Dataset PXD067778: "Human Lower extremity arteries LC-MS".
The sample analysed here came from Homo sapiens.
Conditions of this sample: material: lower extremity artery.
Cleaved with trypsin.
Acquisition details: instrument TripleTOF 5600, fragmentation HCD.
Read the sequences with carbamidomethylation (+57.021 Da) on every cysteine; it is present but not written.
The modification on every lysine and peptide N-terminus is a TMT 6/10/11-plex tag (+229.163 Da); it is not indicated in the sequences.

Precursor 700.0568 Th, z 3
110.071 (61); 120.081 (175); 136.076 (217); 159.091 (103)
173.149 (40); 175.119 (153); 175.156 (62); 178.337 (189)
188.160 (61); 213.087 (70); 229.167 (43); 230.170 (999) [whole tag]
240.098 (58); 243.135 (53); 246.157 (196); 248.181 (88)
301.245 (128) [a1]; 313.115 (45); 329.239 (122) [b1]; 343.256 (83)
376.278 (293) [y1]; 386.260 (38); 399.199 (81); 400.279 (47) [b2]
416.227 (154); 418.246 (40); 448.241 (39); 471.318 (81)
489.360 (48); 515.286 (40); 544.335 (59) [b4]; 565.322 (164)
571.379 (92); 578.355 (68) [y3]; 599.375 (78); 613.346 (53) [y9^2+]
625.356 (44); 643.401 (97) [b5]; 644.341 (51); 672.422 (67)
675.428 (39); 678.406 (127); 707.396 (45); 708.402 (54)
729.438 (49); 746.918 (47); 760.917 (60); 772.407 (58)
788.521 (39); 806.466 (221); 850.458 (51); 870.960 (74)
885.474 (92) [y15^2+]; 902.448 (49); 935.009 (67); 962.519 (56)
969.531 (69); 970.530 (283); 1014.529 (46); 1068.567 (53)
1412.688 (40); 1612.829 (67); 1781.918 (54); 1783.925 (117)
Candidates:
- VAGSVTELIQAAEAMK plus a sodium ion in place of a proton (+21.982 Da), site not determined | 40%